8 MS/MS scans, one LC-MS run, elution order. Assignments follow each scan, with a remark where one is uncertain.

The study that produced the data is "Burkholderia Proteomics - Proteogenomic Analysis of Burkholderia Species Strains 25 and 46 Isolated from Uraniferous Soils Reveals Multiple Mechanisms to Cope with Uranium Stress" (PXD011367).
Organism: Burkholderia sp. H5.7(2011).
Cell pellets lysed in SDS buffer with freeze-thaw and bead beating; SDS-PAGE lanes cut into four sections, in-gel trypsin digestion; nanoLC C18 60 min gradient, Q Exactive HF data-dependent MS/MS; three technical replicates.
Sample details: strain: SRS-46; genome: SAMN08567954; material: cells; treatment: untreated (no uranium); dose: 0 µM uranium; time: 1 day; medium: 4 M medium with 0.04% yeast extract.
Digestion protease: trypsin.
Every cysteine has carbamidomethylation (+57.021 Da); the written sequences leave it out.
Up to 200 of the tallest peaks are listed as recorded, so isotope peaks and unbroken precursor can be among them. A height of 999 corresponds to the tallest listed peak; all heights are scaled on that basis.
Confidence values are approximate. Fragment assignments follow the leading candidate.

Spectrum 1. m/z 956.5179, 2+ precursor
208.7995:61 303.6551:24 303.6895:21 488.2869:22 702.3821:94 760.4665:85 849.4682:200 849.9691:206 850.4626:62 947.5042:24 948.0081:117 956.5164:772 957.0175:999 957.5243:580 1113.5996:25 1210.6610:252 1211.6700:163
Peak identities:
| m/z | ion |
|---|---|
| 760.4665 | y7 |
| 1113.5996 | y10 +HTD |
| 1210.6610 | y11 +P |
| 849.4682 | y16++ |
| 702.3821 | b7 |
| 947.5042 | p-H2O++ |
| 948.0081 | p-NH3++ |
| 956.5164 | p++ |
| 849.9691 | y16++ isotope |
| 957.0175 | p++ isotope |
| 957.5243 | p++ 2nd isotope |
| 1211.6700 | y11 isotope |
Interpretation: VDKGSSKPHTDKVGSITR, weak, 60%

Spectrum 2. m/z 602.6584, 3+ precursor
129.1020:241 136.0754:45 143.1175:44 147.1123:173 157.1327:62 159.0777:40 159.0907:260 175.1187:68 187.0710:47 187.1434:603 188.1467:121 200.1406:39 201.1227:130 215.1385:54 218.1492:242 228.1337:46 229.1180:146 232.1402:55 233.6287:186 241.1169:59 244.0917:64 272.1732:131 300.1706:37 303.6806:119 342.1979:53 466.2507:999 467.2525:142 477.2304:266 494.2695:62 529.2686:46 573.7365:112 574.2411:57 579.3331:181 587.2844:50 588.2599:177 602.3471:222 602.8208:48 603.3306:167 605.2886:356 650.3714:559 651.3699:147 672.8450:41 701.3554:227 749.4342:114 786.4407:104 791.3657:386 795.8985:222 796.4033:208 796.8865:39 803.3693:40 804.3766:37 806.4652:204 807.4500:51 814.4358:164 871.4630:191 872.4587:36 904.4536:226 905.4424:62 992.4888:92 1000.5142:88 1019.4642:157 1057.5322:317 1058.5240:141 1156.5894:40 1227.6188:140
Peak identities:
| m/z | ion |
|---|---|
| 175.1187 | y1 +R |
| 232.1402 | y2 +G |
| 466.2507 | y4 +PH |
| 233.6287 | y4++ |
| 579.3331 | y5 +I |
| 650.3714 | y6 +A |
| 749.4342 | y7 +V |
| 806.4652 | y8 +G |
| 701.3554 | b7 |
| 814.4358 | b8 +L |
| 871.4630 | b9 +G |
| 1000.5142 | b10 +E |
| 1057.5322 | b11 +G |
| 529.2686 | b11++ |
| 1156.5894 | b12 +V |
| 1227.6188 | b13 +A |
| 786.4407 | a8 |
| 159.0777 | internal TG |
| 187.0710 | internal GE |
| 228.1337 | internal GLG |
| 244.0917 | internal GEG |
| 467.2525 | y4 isotope |
| 651.3699 | y6 isotope |
| 872.4587 | b9 isotope |
Interpretation: ERLGSTGLGEGVAIPHGR, very strong, 99%
Mods: none
Order taken from the database: E1-G7, P15-H16

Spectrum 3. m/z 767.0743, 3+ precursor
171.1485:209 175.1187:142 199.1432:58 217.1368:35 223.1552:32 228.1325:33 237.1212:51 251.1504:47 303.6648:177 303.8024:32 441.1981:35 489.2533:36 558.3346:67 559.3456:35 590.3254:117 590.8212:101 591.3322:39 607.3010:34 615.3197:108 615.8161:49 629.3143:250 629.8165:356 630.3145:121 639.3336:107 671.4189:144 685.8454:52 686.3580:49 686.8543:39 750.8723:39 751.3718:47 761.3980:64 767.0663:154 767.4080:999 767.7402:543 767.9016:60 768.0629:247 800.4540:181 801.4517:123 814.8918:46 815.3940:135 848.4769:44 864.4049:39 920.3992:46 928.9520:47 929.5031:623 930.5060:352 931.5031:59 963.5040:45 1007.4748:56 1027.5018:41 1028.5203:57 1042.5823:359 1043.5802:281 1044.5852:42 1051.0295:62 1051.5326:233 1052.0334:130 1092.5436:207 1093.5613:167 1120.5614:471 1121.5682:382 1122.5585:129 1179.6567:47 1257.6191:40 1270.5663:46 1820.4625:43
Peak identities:
| m/z | ion |
|---|---|
| 175.1187 | y1 +R |
| 558.3346 | y5 |
| 671.4189 | y6 +L |
| 800.4540 | y7 +E |
| 929.5031 | y8 +E |
| 1042.5823 | y9 +I |
| 590.3254 | y10++ +H |
| 1051.0295 | y18++ |
| 199.1432 | b2 +VV |
| 1007.4748 | b9 |
| 1120.5614 | b10 +I |
| 1257.6191 | b11 +H |
| 629.3143 | b11++ |
| 814.8918 | b14++ +IEE |
| 171.1485 | a2 |
| 761.3980 | p-NH3+++ |
| 767.0663 | p+++ |
| 223.1552 | internal IH-CO |
| 228.1325 | internal LN |
| 251.1504 | internal IH |
| 629.8165 | b11++ isotope |
| 630.3145 | b11++ 2nd isotope |
| 801.4517 | y7 isotope |
| 930.5060 | y8 isotope |
| 931.5031 | y8 2nd isotope |
| 1043.5802 | y9 isotope |
| 1044.5852 | y9 2nd isotope |
| 1121.5682 | b10 isotope |
Interpretation: VVADDRYTSIHIEELNVVAR, strong, 90%
Mods: none
Order taken from the database: A3-S9, N16-A19

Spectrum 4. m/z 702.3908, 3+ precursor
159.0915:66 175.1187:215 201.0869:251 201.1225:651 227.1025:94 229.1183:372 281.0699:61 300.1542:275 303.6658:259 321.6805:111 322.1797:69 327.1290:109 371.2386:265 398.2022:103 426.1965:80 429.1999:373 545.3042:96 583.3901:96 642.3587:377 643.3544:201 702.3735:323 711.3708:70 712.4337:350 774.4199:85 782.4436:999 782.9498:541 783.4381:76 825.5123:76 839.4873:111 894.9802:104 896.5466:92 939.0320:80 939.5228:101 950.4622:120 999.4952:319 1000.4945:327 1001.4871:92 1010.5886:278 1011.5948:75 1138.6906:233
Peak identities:
| m/z | ion |
|---|---|
| 175.1187 | y1 +R |
| 371.2386 | y3 +PV |
| 583.3901 | y5 +IV |
| 712.4337 | y6 +E |
| 825.5123 | y7 +I |
| 896.5466 | y8 +A |
| 1010.5886 | y9 +N |
| 1138.6906 | y10 +K |
| 782.4436 | y14++ |
| 939.0320 | y17++ +AEI |
| 229.1183 | b2 +DL |
| 300.1542 | b3 +A |
| 429.1999 | b4 +E |
| 201.1225 | a2 |
| 201.0869 | internal AE |
| 327.1290 | internal PDN |
| 426.1965 | internal PDNV |
| 782.9498 | y14++ isotope |
| 1011.5948 | y9 isotope |
Interpretation: DLAEIPDNVKNAIEIVPVR, very strong, 99%
Mods: none
Order taken from the database: D1-L2, P6-V9, I15-V16, P17-V18

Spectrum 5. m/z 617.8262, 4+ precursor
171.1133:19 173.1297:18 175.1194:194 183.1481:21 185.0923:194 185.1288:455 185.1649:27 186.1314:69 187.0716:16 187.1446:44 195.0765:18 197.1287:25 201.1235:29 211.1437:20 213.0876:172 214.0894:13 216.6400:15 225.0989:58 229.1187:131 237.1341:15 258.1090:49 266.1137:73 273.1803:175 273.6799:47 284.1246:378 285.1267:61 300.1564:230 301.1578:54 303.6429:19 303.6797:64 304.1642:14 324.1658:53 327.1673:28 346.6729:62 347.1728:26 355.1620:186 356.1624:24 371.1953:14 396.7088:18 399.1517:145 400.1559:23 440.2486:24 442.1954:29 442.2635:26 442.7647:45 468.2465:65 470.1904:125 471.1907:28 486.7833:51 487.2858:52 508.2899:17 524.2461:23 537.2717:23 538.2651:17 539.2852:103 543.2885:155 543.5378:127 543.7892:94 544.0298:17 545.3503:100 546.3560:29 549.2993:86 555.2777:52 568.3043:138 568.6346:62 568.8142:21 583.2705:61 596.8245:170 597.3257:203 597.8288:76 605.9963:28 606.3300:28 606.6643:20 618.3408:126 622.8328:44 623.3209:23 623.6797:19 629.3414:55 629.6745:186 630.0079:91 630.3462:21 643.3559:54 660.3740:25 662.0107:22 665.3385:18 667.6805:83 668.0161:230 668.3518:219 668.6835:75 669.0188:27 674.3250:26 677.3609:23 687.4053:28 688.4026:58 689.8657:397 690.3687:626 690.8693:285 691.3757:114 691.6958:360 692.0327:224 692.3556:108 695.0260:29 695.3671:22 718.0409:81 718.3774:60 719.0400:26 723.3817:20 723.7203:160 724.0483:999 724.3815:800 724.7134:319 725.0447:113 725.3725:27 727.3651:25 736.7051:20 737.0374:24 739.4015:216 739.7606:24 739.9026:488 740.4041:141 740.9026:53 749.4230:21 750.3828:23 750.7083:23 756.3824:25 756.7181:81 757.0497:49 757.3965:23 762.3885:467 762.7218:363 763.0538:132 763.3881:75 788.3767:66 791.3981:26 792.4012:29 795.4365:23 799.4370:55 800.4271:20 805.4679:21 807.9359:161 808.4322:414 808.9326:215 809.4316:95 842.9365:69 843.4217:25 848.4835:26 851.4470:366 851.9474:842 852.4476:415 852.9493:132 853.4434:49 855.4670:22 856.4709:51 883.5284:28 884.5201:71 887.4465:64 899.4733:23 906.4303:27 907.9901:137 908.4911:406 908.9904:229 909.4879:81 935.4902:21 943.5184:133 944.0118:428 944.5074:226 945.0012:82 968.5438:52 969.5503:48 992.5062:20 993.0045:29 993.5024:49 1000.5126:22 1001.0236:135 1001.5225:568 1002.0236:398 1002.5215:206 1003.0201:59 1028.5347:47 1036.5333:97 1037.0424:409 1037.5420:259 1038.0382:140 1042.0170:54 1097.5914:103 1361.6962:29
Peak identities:
| m/z | ion |
|---|---|
| 175.1194 | y1 +R |
| 216.6400 | y3++ +TR |
| 545.3503 | y4 +L |
| 273.1803 | y4++ |
| 660.3740 | y5 +D |
| 486.7833 | y9++ |
| 596.8245 | y11++ +GY |
| 689.8657 | y12++ +W |
| 739.4015 | y13++ +V |
| 807.9359 | y14++ +H |
| 851.4470 | y15++ +S |
| 907.9901 | y16++ +L |
| 943.5184 | y17++ +A |
| 629.3414 | y17+++ |
| 1001.0236 | y18++ +D |
| 667.6805 | y18+++ |
| 1036.5333 | y19++ +A |
| 723.7203 | y20+++ +P |
| 185.1288 | b2 +AI |
| 300.1564 | b3 +D |
| 468.2465 | b5 +PA |
| 583.2705 | b6 +D |
| 643.3559 | y5-NH3 |
| 799.4370 | y7-NH3 |
| 1361.6962 | y12-NH3 |
| 842.9365 | y15-NH3++ |
| 899.4733 | y16-NH3++ |
| 992.5062 | y18-NH3++ |
| 440.2486 | a5 |
| 555.2777 | a6 |
| 258.1090 | internal ADA |
| 284.1246 | internal DPA |
| 324.1658 | internal SHV |
| 355.1620 | internal PADA |
| 371.1953 | internal ADAL |
| 399.1517 | internal DPAD |
| 186.1314 | b2 isotope |
| 273.6799 | y4++ isotope |
| 285.1267 | internal DPA isotope |
| 301.1578 | b3 isotope |
| 356.1624 | internal PADA isotope |
| 400.1559 | internal DPAD isotope |
| 487.2858 | y9++ isotope |
| 546.3560 | y4 isotope |
| 597.3257 | y11++ isotope |
| 597.8288 | y11++ 2nd isotope |
| 690.3687 | y12++ isotope |
| 690.8693 | y12++ 2nd isotope |
| 691.3757 | y12++ 3rd isotope |
| 993.0045 | y18-NH3++ isotope |
| 993.5024 | y18-NH3++ 2nd isotope |
Interpretation: AIDPADALSHVWGYGVGVDLTRR, very strong, 99%
Mods: none
Order taken from the database: A1-I2, G13-Y14, G15-V18, T21-R22

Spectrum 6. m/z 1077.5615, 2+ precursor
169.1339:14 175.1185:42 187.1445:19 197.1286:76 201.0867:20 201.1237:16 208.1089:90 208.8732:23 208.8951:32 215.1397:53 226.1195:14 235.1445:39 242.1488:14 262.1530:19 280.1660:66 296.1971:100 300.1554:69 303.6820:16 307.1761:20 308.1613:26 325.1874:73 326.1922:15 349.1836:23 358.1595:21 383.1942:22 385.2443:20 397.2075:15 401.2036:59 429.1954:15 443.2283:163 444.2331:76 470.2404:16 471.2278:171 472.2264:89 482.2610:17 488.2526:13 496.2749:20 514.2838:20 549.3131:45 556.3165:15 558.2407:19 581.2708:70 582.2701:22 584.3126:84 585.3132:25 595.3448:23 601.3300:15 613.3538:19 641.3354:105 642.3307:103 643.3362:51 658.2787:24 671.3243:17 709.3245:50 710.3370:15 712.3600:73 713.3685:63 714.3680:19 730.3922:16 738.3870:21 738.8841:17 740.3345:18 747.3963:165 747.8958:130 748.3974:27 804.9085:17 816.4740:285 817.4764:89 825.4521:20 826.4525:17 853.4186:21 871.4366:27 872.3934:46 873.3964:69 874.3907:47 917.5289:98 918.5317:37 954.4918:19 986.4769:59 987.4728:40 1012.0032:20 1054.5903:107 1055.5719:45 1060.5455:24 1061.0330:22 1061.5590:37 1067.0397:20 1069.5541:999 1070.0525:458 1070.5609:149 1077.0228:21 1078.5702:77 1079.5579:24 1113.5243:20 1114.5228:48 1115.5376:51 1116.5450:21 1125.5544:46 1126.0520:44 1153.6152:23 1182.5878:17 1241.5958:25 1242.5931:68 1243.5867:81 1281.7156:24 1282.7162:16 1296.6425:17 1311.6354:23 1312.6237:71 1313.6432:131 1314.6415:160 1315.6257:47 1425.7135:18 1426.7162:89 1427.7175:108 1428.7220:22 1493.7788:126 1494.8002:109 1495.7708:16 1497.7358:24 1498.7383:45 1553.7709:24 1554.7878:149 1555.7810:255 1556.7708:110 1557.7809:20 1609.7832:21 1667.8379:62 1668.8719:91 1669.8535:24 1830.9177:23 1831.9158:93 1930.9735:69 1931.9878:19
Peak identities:
| m/z | ion |
|---|---|
| 175.1185 | y1 +R |
| 262.1530 | y2 +S |
| 349.1836 | y3 +S |
| 581.2708 | y5 +TM |
| 709.3245 | y6 +Q |
| 872.3934 | y7 +Y |
| 1113.5243 | y9 +QL |
| 1241.5958 | y10 +Q |
| 1312.6237 | y11 +A |
| 1425.7135 | y12 +L |
| 1553.7709 | y14 +GA |
| 226.1195 | b2 +QP |
| 325.1874 | b3 +V |
| 488.2526 | b4 +Y |
| 601.3300 | b5 +L |
| 208.1089 | b2-H2O |
| 307.1761 | b3-H2O |
| 308.1613 | b3-NH3 |
| 470.2404 | b4-H2O |
| 471.2278 | b4-NH3 |
| 584.3126 | b5-NH3 |
| 641.3354 | b6-NH3 |
| 712.3600 | b7-NH3 |
| 825.4521 | b8-NH3 |
| 326.1922 | b3 isotope |
| 472.2264 | b4-NH3 isotope |
| 582.2701 | y5 isotope |
| 585.3132 | b5-NH3 isotope |
| 713.3685 | b7-NH3 isotope |
| 714.3680 | b7-NH3 2nd isotope |
| 826.4525 | b8-NH3 isotope |
Interpretation: QPVYLGALAQQLYQTMSSR, very strong, 99%
Mods: none
Order taken from the database: Q1-P2, G6-A7, Q11-L12, T15-M16

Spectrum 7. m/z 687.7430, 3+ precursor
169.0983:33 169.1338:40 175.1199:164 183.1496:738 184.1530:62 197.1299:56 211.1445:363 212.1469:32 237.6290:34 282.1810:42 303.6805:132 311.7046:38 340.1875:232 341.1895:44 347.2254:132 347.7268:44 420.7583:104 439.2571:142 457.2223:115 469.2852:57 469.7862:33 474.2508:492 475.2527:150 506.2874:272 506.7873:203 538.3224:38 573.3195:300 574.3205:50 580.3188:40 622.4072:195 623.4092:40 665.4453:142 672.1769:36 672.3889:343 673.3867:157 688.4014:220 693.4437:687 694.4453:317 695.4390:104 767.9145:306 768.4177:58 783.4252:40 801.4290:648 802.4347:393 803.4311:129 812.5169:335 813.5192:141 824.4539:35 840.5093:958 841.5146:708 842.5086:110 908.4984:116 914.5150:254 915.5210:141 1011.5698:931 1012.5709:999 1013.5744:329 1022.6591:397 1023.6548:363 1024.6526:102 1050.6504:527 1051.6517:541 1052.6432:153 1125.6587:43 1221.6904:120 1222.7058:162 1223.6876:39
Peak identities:
| m/z | ion |
|---|---|
| 175.1199 | y1 +R |
| 474.2508 | y4 +PMA |
| 237.6290 | y4++ |
| 573.3195 | y5 +V |
| 672.3889 | y6 +V |
| 801.4290 | y7 +E |
| 914.5150 | y8 +I |
| 1011.5698 | y9 +P |
| 506.2874 | y9++ |
| 622.4072 | b6 |
| 311.7046 | b6++ |
| 693.4437 | b7 +A |
| 347.2254 | b7++ |
| 840.5093 | b8 +F |
| 420.7583 | b8++ |
| 469.2852 | b9++ +P |
| 1050.6504 | b10 +L |
| 457.2223 | y4-NH3 |
| 783.4252 | y7-H2O |
| 665.4453 | a7 |
| 812.5169 | a8 |
| 1022.6591 | a10 |
| 169.1338 | internal VP-CO |
| 183.1496 | internal PL-CO |
| 197.1299 | internal VP |
| 211.1445 | internal PL |
| 340.1875 | internal PIE |
| 439.2571 | internal PIEV |
| 538.3224 | internal PIEVV |
| 184.1530 | internal PL-CO isotope |
| 212.1469 | internal PL isotope |
| 341.1895 | internal PIE isotope |
| 347.7268 | b7++ isotope |
| 469.7862 | b9++ isotope |
| 475.2527 | y4 isotope |
| 506.7873 | y9++ isotope |
| 574.3205 | y5 isotope |
| 623.4092 | b6 isotope |
| 673.3867 | y6 isotope |
| 694.4453 | b7 isotope |
| 802.4347 | y7 isotope |
| 803.4311 | y7 2nd isotope |
| 813.5192 | a8 isotope |
| 841.5146 | b8 isotope |
| 915.5210 | y8 isotope |
| 1012.5709 | y9 isotope |
| 1013.5744 | y9 2nd isotope |
| 1023.6548 | a10 isotope |
| 1024.6526 | a10 2nd isotope |
| 1051.6517 | b10 isotope |
Interpretation: RVPVLGAFPLPIEVVPMAR, very strong, 99%
Mods: none
Order taken from the database: R1-G6, P16-A18

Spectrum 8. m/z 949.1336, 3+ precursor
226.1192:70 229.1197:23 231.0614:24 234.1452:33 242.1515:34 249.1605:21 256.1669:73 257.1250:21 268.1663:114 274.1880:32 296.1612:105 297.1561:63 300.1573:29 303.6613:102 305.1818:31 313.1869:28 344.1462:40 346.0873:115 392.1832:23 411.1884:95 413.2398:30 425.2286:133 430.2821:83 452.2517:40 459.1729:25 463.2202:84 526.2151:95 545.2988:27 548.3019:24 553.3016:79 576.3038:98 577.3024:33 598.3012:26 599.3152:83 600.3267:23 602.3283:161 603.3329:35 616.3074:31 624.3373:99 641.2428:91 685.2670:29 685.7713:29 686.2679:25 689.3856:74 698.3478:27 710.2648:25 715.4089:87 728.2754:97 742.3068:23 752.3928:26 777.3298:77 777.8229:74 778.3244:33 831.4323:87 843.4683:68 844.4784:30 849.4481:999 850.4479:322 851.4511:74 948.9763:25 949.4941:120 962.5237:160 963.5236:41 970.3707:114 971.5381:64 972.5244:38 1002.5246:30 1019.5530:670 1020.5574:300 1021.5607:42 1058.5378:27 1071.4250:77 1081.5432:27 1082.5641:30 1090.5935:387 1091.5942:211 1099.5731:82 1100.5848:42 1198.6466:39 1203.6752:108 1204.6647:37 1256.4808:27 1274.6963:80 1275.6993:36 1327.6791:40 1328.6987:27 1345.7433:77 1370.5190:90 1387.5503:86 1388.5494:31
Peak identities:
| m/z | ion |
|---|---|
| 234.1452 | y2 +SK |
| 305.1818 | y3 +A |
| 452.2517 | y4 +F |
| 553.3016 | y5 +T |
| 624.3373 | y6 +A |
| 752.3928 | y7 +Q |
| 849.4481 | y8 +P |
| 425.2286 | y8++ |
| 962.5237 | y9 +L |
| 1019.5530 | y10 +G |
| 1090.5935 | y11 +A |
| 1203.6752 | y12 +L |
| 1274.6963 | y13 +A |
| 1345.7433 | y14 +A |
| 1002.5246 | y20++ |
| 296.1612 | b3 +(pyro)-QAI |
| 411.1884 | b4 +D |
| 526.2151 | b5 +D |
| 641.2428 | b6 +D |
| 728.2754 | b7 +S |
| 970.3707 | b9 +NQ |
| 1071.4250 | b10 +T |
| 1387.5503 | b13 +GQM |
| 303.6613 | y6-H2O++ |
| 831.4323 | y8-H2O |
| 710.2648 | b7-H2O |
| 1370.5190 | b13-NH3 |
| 268.1663 | a3 |
| 226.1192 | internal PQ |
| 229.1197 | internal ID |
| 231.0614 | internal DD |
| 242.1515 | internal LAG |
| 256.1669 | internal LAA |
| 297.1561 | internal PQA |
| 300.1573 | internal AID |
| 313.1869 | internal ALAG |
| 344.1462 | internal IDD |
| 346.0873 | internal DDD |
| 459.1729 | internal IDDD |
| 616.3074 | internal PQATFA |
| 850.4479 | y8 isotope |
| 851.4511 | y8 2nd isotope |
| 963.5236 | y9 isotope |
| 1020.5574 | y10 isotope |
| 1021.5607 | y10 2nd isotope |
| 1091.5942 | y11 isotope |
| 1275.6993 | y13 isotope |
| 1388.5494 | b13 isotope |
Interpretation: (pyro)-QAIDDDSNQTGQMLAALAGLPQATFASK, very strong, 99%
Mods: cyclisation to pyroglutamate on the N-terminus
Order taken from the database: Q1-I3, G11-M13, S27-K28
Apparently also in the isolation window: IYDALILDGSELTLEVQQQLGDGVVR/3 at m/z 948.84, with y2 274.1880, b3 392.1832, b4 463.2202, b5 576.3038, y6 602.3283, b6 689.3856, y7 715.4089, y8 843.4683